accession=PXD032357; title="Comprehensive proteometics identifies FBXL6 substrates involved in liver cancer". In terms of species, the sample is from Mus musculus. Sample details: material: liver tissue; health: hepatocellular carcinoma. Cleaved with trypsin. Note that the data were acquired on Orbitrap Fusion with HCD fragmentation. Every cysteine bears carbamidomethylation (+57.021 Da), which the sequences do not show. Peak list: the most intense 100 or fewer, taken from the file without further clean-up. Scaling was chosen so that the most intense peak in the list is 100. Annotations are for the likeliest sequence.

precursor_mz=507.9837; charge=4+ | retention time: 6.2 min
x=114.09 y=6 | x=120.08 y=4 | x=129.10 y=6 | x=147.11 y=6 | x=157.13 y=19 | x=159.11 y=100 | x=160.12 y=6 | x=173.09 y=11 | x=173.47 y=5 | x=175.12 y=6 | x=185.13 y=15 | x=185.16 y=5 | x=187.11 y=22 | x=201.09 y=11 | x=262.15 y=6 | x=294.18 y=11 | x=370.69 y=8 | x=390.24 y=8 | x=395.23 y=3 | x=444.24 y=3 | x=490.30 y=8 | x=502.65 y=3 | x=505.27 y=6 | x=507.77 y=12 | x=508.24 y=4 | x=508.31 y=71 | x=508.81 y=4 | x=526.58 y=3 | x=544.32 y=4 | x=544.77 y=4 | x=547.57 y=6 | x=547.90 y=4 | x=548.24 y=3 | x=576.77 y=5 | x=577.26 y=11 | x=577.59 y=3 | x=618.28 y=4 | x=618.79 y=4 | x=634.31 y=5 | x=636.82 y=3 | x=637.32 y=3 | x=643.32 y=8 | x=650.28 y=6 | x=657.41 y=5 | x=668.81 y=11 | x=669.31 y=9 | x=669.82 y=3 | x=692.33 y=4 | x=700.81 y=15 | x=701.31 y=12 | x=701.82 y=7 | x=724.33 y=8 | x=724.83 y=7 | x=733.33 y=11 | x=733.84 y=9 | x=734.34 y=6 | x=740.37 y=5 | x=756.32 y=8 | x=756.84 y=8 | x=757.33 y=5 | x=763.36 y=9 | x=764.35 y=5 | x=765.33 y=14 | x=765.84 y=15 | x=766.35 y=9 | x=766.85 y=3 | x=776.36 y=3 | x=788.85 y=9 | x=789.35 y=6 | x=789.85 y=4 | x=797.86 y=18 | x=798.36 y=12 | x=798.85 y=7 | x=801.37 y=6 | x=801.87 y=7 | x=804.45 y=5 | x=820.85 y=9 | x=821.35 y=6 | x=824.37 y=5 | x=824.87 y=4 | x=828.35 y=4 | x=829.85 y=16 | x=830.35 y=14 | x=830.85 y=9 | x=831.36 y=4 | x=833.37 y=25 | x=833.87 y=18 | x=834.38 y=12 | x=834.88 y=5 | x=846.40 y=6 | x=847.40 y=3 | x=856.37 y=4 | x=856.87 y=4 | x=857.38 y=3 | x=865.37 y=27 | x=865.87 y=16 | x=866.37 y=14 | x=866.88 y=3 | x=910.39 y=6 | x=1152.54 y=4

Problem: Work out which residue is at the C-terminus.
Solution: Residue: arginine (R).

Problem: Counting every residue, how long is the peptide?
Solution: 16 residues long.

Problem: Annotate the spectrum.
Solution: 175.12 [y1 +R], 262.15 [y2 +S], 390.24 [y3 +K], 505.27 [y4 +D], 634.31 [y5 +E], 763.36 [y6 +E], 910.39 [y7 +M(+15.99)], 1152.54 [y8 +K(+114.04)], 576.77 [y8 2+], 650.28 [y9 2+ +M(+15.99)], 700.81 [y10 2+ +T], 765.33 [y11 2+ +E], 829.85 [y12 2+ +E], 865.37 [y13 2+ +A], 577.26 [y13 3+], 187.11 [b2 +SV], 846.40 [y7-CH4SO], 544.77 [y8-CH4SO 2+], 618.28 [y9-CH4SO 2+], 668.81 [y10-CH4SO 2+], 733.33 [y11-CH4SO 2+], 756.32 [y11-H2O 2+], 797.86 [y12-CH4SO 2+], 820.85 [y12-H2O 2+], 833.37 [y13-CH4SO 2+], 856.37 [y13-H2O 2+], 159.11 [a2], 157.13 [int. IA-CO], 173.09 [int. AE-CO], 185.13 [int. IA], 201.09 [int. AE], 160.12 [a2 iso1], 577.59 [y13 3+ iso1], 618.79 [y9-CH4SO 2+ iso1], 669.31 [y10-CH4SO 2+ iso1], 669.82 [y10-CH4SO 2+ iso2], 701.31 [y10 2+ iso1], 701.82 [y10 2+ iso2], 733.84 [y11-CH4SO 2+ iso1], 734.34 [y11-CH4SO 2+ iso2], 764.35 [y6 iso1], 765.84 [y11 2+ iso1], 766.35 [y11 2+ iso2], 766.85 [y11 2+ iso3], 798.36 [y12-CH4SO 2+ iso1], 798.85 [y12-CH4SO 2+ iso2], 821.35 [y12-H2O 2+ iso1], 830.35 [y12 2+ iso1], 830.85 [y12 2+ iso2], 831.36 [y12 2+ iso3], 833.87 [y13-CH4SO 2+ iso1], 834.38 [y13-CH4SO 2+ iso2], 834.88 [y13-CH4SO 2+ iso3], 847.40 [y7-CH4SO iso1], 856.87 [y13-H2O 2+ iso1], 865.87 [y13 2+ iso1], 866.37 [y13 2+ iso2]

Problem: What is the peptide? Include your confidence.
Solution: SVIAEETM(+15.99)K(+114.04)M(+15.99)EEDKSR (99%)

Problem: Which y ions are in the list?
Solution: y1, y2, y3, y4, y5, y6, y7, y8, y9, y10, y11, y12 and y13.